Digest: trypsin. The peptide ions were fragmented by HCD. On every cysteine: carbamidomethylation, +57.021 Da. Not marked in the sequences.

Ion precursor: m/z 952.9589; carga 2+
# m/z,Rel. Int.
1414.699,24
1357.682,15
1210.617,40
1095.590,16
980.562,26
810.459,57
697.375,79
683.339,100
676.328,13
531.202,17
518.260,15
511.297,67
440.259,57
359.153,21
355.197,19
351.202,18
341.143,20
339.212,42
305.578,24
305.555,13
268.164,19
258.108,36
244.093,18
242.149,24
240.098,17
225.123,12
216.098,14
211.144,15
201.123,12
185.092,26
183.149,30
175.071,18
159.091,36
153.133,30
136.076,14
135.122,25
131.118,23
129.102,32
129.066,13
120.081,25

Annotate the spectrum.
mz,ion
153.133,y1 +K[Label:13C(6)]
339.212,y2 +W
440.259,y3 +T
511.297,y4 +A
697.375,y5 +W
810.459,y6 +I
980.562,y8 +GI
1095.590,y9 +D
1210.617,y10 +D
1357.682,y11 +F
1414.699,y12 +G
175.071,b2 +SS
135.122,y1-H2O
258.108,b3-H2O
359.153,b4-H2O
531.202,b6-NH3
216.098,internal TN
120.081,immonium F
159.091,immonium W

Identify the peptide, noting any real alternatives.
{"SSTTNGFDDGIIWATWK[Label:13C(6)]": 0.99}

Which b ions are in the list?
b2.

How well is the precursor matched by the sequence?
m/z calculated: 952.9597. Resulting error: -0.8 ppm.

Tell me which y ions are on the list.
y1, y2, y3, y4, y5, y6, y8, y9, y10, y11 and y12.